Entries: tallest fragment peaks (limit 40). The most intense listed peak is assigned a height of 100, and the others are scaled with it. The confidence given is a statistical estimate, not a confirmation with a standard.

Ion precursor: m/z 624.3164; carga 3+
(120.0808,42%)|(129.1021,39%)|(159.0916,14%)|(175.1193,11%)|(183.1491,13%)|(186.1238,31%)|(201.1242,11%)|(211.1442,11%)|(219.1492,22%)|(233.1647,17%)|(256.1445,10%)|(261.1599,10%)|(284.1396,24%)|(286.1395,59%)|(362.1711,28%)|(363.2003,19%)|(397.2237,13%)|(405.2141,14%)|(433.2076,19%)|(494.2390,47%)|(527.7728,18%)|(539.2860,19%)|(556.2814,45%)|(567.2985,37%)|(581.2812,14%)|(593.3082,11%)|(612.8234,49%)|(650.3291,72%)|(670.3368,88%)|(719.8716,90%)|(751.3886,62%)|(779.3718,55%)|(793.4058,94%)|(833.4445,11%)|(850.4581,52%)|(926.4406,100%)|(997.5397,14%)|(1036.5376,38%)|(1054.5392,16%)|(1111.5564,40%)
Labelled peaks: [(120.08, "immonium F"), (175.12, "y(1)"), (186.12, "internal GK"), (233.16, "internal IF-CO"), (261.16, "internal IF"), (286.14, "b(3)"), (362.17, "internal FVD"), (363.20, "y(3)"), (405.21, "a(4)"), (433.21, "b(4)"), (494.24, "y(4)"), (527.77, "y(9) 2+"), (556.28, "y(10) 2+"), (593.31, "y(5)"), (612.82, "y(11) 2+"), (650.33, "y(6)"), (670.34, "y(12) 2+"), (719.87, "y(13) 2+"), (779.37, "y(7)"), (793.41, "y(14) 2+"), (926.44, "y(8)"), (1054.54, "y(9)"), (1111.56, "y(10)")]
Peptide candidates:
#1 GDIFVDLGKFEGVMTSR (0.99)
Chemical formula: C83H131N21O26S; Calculated monoisotopic mass: 1869.9295 Da; Backbone bonds with an ion: 13 of 16; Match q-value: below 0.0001; Protein match: Transcription termination/antitermination protein NusA (nusA, B2UQQ4); Residues: 153-169; Protein's organism: Akkermansia muciniphila; Neutral mass: 1869.927 Da; Residues whose order the peaks leave open: G1-I3, T15-S16
Looks chimeric with: LPWVGIGWYR/2 at m/z 623.84, with b(2) 211.14, b(3) 397.22, y(4) 581.28, y(6) 751.39, y(7) 850.46, y(8) 1036.54

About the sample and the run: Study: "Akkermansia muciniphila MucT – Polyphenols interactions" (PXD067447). Sample: Akkermansia muciniphila ATCC BAA-835. Conditions of this sample: strain: MucT (ATCC BAA-835); material: cells; medium: basal medium; treatment: vehicle control; time: 21 h. Proteolysis: trypsin. Run on Orbitrap Exploris 480, fragmented with HCD.